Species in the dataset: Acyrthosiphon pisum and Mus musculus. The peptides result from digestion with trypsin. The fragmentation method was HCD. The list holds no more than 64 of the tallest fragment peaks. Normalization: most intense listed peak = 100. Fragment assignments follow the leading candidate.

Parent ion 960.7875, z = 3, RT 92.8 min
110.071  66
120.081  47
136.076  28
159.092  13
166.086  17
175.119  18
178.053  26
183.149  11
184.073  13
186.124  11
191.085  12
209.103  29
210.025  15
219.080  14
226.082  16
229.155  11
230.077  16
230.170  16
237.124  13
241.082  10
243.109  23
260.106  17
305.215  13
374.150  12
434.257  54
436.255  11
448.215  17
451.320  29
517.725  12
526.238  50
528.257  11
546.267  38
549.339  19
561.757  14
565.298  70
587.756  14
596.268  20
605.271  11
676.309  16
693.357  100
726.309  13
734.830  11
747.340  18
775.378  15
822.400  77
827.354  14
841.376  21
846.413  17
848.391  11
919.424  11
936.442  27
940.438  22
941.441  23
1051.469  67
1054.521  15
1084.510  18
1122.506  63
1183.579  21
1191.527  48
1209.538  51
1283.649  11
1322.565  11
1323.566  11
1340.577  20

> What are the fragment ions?
Imm-H	110.07
Imm-F	120.08
Imm-Y	136.08
y1	166.09
internal HA	209.10
internal ND	230.08
y2	237.12
internal QN	243.11
internal MQ	260.11
tag ion	305.22
b1	434.26
y5-H2O	528.26
y5	546.27
b2	565.30
b3	693.36
b4	822.40
b5-NH3	919.42
b5	936.44
b6	1051.47
y9	1084.51
b7	1122.51
y10	1183.58
b8-H2O	1191.53
b8	1209.54

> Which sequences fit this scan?
(+304.21)-EMQENDASM(+15.99)QNVVFDYLHATAF
Match confidence: fairly confident

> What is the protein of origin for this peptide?
Cytochrome b-c1 complex subunit 1, mitochondrial (Uqcrc1, Q9CZ13, Mus musculus), residues 171 to 192.

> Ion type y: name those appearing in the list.
y1, y2, y5, y9 and y10.